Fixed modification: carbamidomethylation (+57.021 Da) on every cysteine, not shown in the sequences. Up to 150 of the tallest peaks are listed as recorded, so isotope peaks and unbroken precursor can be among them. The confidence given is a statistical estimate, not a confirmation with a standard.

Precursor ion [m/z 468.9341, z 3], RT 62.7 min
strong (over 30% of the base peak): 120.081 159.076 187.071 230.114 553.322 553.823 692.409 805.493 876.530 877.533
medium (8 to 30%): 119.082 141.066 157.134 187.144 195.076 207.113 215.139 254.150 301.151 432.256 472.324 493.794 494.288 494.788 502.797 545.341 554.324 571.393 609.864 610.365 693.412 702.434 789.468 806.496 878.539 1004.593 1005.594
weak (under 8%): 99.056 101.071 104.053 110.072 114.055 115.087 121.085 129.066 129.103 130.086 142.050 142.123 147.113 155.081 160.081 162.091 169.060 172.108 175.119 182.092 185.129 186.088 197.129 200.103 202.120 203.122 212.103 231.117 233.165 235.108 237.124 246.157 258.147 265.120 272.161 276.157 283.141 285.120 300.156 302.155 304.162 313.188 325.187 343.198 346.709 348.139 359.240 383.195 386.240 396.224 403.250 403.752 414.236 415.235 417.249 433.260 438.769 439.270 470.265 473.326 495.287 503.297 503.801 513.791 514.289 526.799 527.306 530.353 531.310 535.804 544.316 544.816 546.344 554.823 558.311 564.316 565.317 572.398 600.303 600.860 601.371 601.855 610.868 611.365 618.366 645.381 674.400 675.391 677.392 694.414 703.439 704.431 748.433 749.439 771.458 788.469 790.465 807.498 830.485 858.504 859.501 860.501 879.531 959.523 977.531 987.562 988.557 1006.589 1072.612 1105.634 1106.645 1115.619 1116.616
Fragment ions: 147.113 (y1 +K); 276.157 (y2 +E); 432.256 (y3 +R); 545.341 (y4 +L); 692.409 (y5 +F); 346.709 (y5^2); 805.493 (y6 +L); 403.250 (y6^2); 876.530 (y7 +A); 438.769 (y7^2); 1004.593 (y8 +Q); 502.797 (y8^2); 1105.634 (y9 +T); 553.322 (y9^2); 609.864 (y10^2 +I); 645.381 (y11^2 +A); 187.071 (b2 +DA); 300.156 (b3 +I); 600.303 (b6 +TQA); 129.103 (y1-H2O); 130.086 (y1-NH3); 258.147 (y2-H2O); 674.400 (y5-H2O); 788.469 (y6-NH3); 859.501 (y7-NH3); 987.562 (y8-NH3); 493.794 (y8-H2O^2); 494.288 (y8-NH3^2); 544.316 (y9-H2O^2); 600.860 (y10-H2O^2); 169.060 (b2-H2O); 383.195 (b4-H2O); 159.076 (a2); 272.161 (a3); 157.134 (int AI-CO); 172.108 (int QA-CO); 185.129 (int AI); 187.144 (int IT-CO); 197.129 (int IT-H2O); 200.103 (int QA); 202.120 (int TQ-CO); 212.103 (int TQ-H2O); 215.139 (int IT); 230.114 (int TQ); 283.141 (int TQA-H2O); 301.151 (int TQA); 313.188 (int QAL); 325.187 (int ITQ-H2O); 343.198 (int ITQ); 414.236 (int AITQ); 101.071 (Q immonium); 120.081 (F immonium); 121.085 (F immonium M+1); 160.081 (a2 M+1); 231.117 (int TQ M+1); 302.155 (int TQA M+1); 403.752 (y6^2 M+1); 415.235 (int AITQ M+1); 433.260 (y3 M+1); 439.270 (y7^2 M+1); 494.788 (y8-NH3^2 M+1); 495.287 (y8-NH3^2 M+2); 503.297 (y8^2 M+1); 503.801 (y8^2 M+2); 544.816 (y9-H2O^2 M+1); 546.344 (y4 M+1); 553.823 (y9^2 M+1); 554.324 (y9^2 M+2); 554.823 (y9^2 M+3); 610.365 (y10^2 M+1); 610.868 (y10^2 M+2); 611.365 (y10^2 M+3); 693.412 (y5 M+1); 694.414 (y5 M+2); 806.496 (y6 M+1); 807.498 (y6 M+2); 860.501 (y7-NH3 M+1); 877.533 (y7 M+1); 878.539 (y7 M+2); 988.557 (y8-NH3 M+1); 1005.594 (y8 M+1); 1006.589 (y8 M+2); 1106.645 (y9 M+1)
Possible sequences:
  DAITQALFLREK (near certain, 99%)
Intensity explained: 79%
Source protein: WD repeat-containing protein 3 (WDR3, Q9UNX4)
Protein's organism: Homo sapiens
Measured neutral mass: 1403.780 Da
Order not shown by the fragments: none
Probably co-isolated: FSMVILAR, 2+, precursor 468.77. Ions: 175.119 (y1); 235.108 (b2); 246.157 (y2); 359.240 (y3); 472.324 (y4); 571.393 (y5); 702.434 (y6); 789.468 (y7)

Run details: Taxon: Homo sapiens. Recorded for this sample: strain: U2OS; treatment: hydroxyurea; time: 24 h; extract: His10-SUMO-2 conjugate purification (denaturing). The enzyme used for digestion was trypsin. The technique used to fragment the peptides was HCD.